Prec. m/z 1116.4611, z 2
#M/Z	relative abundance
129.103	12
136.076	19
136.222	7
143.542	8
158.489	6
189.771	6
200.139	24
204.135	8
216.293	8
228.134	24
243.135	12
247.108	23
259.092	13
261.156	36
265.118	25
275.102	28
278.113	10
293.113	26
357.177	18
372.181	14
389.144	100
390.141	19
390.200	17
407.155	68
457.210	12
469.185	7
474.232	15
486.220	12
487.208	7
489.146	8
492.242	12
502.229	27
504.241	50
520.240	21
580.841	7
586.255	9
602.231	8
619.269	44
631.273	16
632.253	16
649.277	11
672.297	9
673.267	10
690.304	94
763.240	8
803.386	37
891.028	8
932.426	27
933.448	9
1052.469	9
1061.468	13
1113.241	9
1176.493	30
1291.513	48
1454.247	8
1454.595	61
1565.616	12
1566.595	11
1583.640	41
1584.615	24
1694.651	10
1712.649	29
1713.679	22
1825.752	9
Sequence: EYNLEEYDDEEIADNEGGK
Conf.: confident
Modified residues: none
Chemical formula: C93H134N22O42
Monoisotopic mass: 2230.9026 Da
Matched intensity: 83%
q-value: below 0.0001
Observed mass: 2230.908 Da
Order taken from the database: E1-Y2, G18-K19
Marked peaks: 129.103 (y1-H2O); 136.076 (imm. Y); 200.139 (int. NL-CO); 204.135 (y2); 228.134 (int. NL); 243.135 (int. LE); 259.092 (int. EE); 261.156 (y3); 265.118 (a2); 275.102 (b2-H2O); 278.113 (int. YN); 293.113 (b2); 357.177 (int. NLE); 372.181 (y4-H2O); 389.144 (b3-H2O); 390.200 (y4); 407.155 (b3); 486.220 (int. NLEE); 487.208 (y5-NH3); 489.146 (int. DDEE); 492.242 (a4); 502.229 (b4-H2O); 504.241 (y5); 520.240 (b4); 602.231 (y6-NH3); 619.269 (y6); 631.273 (b5-H2O); 632.253 (b5-NH3); 649.277 (b5); 672.297 (y7-H2O); 673.267 (y7-NH3); 690.304 (y7); 803.386 (y8); 932.426 (y9); 1061.468 (y10); 1176.493 (y11); 1291.513 (y12); 1454.595 (y13); 1565.616 (y14-H2O); 1566.595 (y14-NH3); 1583.640 (y14); 1694.651 (y15-H2O); 1712.649 (y15); 1825.752 (y16)

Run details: Digest: trypsin. Precursors were fragmented using HCD.